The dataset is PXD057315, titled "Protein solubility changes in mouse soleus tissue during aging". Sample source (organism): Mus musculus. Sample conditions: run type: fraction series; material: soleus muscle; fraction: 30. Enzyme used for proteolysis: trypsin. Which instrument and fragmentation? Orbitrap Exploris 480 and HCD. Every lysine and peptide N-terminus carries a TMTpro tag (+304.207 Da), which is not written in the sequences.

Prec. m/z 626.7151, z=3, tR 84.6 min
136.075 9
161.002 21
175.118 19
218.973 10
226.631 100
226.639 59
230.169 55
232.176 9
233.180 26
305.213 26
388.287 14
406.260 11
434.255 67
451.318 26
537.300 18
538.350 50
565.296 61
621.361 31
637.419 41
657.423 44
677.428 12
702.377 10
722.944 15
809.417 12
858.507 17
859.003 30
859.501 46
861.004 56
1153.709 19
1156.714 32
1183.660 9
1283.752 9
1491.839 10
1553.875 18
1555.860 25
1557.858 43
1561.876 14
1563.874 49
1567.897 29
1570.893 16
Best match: EMPFKVSK
Match confidence: confident
Close rivals: nothing close
Modified residues: only the fixed ones; Theoretical neutral mass: 1877.1266 Da; Precursor mass error: -1.7 ppm; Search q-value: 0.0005; Neutral mass: 1877.123 Da; Stretches of unproven order: P3-F4
Assigned peaks: 451.318 -> y1, 538.350 -> y2, 637.419 -> y3, 657.423 -> y6^2+, 722.944 -> y7^2+, 434.255 -> b1, 565.296 -> b2, 809.417 -> b4, 621.361 -> b5^2+, 406.260 -> a1, 537.300 -> a2, 677.428 -> internal-PFK, 305.213 -> tag ion